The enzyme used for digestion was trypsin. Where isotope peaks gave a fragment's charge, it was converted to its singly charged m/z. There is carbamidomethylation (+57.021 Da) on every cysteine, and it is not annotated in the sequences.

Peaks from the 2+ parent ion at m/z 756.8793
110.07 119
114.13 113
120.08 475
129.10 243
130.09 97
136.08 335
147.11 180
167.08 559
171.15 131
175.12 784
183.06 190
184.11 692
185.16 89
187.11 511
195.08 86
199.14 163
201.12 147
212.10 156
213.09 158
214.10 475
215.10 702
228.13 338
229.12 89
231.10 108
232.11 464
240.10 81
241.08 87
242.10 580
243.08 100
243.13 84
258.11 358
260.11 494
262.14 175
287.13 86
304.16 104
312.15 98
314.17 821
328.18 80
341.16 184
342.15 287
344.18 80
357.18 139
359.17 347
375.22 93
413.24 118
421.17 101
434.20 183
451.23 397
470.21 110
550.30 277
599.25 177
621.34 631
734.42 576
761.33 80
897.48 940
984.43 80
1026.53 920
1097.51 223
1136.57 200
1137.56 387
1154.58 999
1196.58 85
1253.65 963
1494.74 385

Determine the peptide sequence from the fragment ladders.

The precursor is at m/z 756.8793, its charge is 2+, and its neutral mass is 1511.744 Da.

Reading the y ions from the C-terminus, with water plus a proton (19.018) as the start:
y1 175.12: +156.10 = R
y2 304.16: +129.04 = E
y3 451.23: +147.07 = F
y4 550.30: +99.07 = V
y5 621.34: +71.04 = A
y6 734.42: +113.08 = L/I
y7 897.48: +163.06 = Y
y8 1026.53: +129.05 = E
y9 1154.58: +128.05 = Q
y10 1253.65: +99.07 = V
From the final y ion to the full peptide (MH+): 259.10 = tentatively C(+57.02) + V, or M + Q, order unknown

b fragments, read from the N-terminus, starting with one proton (1.007):
b2 260.11: +259.10 = tentatively C(+57.02) + V, or M + Q, order unknown
b3 359.17: +99.06 = V

Reading, N- to C-terminus: [gap 259.10]VQEYLAVFER (unresolved stretches are given as masses). L is written for L/I.

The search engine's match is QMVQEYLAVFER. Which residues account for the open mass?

259.10 = QM (calculated 259.099)
Peptide mass: 1511.744 Da (calculated).

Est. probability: 99%
Annotation: [(120.08, "imm(F)"), (136.08, "imm(Y)"), (175.12, "y1"), (228.13, "int. VQ"), (232.11, "a2"), (240.10, "int. QE-H2O"), (242.10, "b2-H2O"), (243.08, "b2-NH3"), (258.11, "int. QE"), (260.11, "b2"), (287.13, "y2-NH3"), (304.16, "y2"), (341.16, "b3-H2O"), (342.15, "b3-NH3"), (357.18, "int. VQE"), (359.17, "b3"), (421.17, "int. QEY"), (434.20, "y3-NH3"), (451.23, "y3"), (470.21, "b4-NH3"), (550.30, "y4"), (599.25, "b5-NH3"), (621.34, "y5"), (734.42, "y6"), (761.33, "b6-H2O"), (897.48, "y7"), (1026.53, "y8"), (1136.57, "y9-H2O"), (1137.56, "y9-NH3"), (1154.58, "y9"), (1253.65, "y10")]